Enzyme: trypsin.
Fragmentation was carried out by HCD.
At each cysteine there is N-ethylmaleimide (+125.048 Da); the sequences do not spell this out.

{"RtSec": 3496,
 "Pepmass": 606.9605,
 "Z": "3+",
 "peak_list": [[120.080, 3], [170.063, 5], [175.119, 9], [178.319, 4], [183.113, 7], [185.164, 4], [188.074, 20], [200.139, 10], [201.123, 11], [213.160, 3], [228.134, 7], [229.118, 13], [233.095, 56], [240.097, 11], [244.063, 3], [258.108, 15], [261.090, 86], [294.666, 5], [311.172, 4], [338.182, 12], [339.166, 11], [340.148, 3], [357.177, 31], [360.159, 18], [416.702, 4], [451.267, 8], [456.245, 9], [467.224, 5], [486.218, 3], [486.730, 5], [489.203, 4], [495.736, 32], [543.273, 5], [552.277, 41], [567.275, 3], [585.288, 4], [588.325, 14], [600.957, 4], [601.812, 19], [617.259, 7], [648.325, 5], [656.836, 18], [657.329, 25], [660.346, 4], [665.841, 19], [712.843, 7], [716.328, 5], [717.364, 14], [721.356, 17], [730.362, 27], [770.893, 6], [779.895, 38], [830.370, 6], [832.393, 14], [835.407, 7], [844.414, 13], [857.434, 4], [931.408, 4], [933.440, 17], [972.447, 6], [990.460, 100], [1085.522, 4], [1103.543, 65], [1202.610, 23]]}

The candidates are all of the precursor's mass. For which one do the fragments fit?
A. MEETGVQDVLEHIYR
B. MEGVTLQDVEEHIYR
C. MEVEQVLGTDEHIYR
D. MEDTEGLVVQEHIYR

Candidate C. Ion types: b and y; matched: 9 for A, 9 for B, 25 for C and 9 for D.

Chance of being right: 99%
Ion assignments: 990.460 [y_8] | 261.090 [b_2] | 1103.543 [y_9] | 233.095 [a_2] | 552.277 [y_9²⁺] | 779.895 [y_13²⁺] | 495.736 [y_8²⁺] | 357.177 [int VEQ] | 730.362 [y_12²⁺] | 657.329 [y_11-NH3²⁺] | 1202.610 [y_10] | 665.841 [y_11²⁺] | 601.812 [y_10²⁺] | 656.836 [y_11-H2O²⁺] | 360.159 [b_3] | 721.356 [y_12-H2O²⁺] | 933.440 [y_7] | 258.108 [int EQ] | 717.364 [y_5] | 832.393 [y_6] | 588.325 [y_4] | 844.414 [y_14²⁺] | 229.118 [int EV] | 338.182 [y_2] | 240.097 [int EQ-H2O] | 201.123 [int EV-CO] | 339.166 [int VEQ-H2O] | 200.139 [int QV-CO] | 456.245 [int VEQV] | 175.119 [y_1] | 451.267 [y_3] | 835.407 [y_14-H2O²⁺] | 617.259 [b_5] | 228.134 [int QV] | 972.447 [y_8-H2O] | 770.893 [y_13-H2O²⁺] | 467.224 [y_7²⁺] | 543.273 [y_9-H2O²⁺] | 294.666 [y_4²⁺] | 716.328 [b_6] | 486.730 [y_8-H2O²⁺] | 416.702 [y_6²⁺] | 489.203 [b_4] | 185.164 [int VL-CO] | 600.957 [precursor-H2O³⁺] | 213.160 [int VL] | 486.218 [int EVEQ]